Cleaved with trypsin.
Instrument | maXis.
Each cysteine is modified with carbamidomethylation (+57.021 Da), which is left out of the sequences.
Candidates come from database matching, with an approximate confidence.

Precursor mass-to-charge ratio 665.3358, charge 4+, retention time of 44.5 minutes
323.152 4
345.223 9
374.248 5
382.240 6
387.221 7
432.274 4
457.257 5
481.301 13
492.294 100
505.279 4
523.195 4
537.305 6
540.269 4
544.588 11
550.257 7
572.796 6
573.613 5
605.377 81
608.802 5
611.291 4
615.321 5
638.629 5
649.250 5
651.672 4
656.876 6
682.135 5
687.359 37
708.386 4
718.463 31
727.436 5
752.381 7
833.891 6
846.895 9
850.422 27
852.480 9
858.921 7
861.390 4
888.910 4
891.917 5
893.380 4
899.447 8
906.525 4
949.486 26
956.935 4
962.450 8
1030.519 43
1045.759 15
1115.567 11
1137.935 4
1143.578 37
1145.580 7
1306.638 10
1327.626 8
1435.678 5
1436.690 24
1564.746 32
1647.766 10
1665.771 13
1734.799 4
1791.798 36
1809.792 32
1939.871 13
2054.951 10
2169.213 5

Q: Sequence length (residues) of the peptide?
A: Residue count: 22.

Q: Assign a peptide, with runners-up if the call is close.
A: VDRPFHFMIYEETSGMLLFLGR (confidence 99%)

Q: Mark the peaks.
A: 492.294 y4, 605.377 y5, 1143.578 b9, 1791.798 b15-H2O, 1564.746 b12, 1809.792 b15, 718.463 y6, 1665.771 b13, 1306.638 b10, 1647.766 b13-H2O, 345.223 y3, 899.447 b7, 752.381 b6, 1435.678 b11, 615.321 b5, 906.525 y8, 1734.799 b14-H2O

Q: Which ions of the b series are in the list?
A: b5, b6, b7, b9, b10, b11, b12, b13 and b15.

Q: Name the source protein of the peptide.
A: Protein Z-dependent protease inhibitor (SERPINA10, Q9UK55), residues 416 to 437.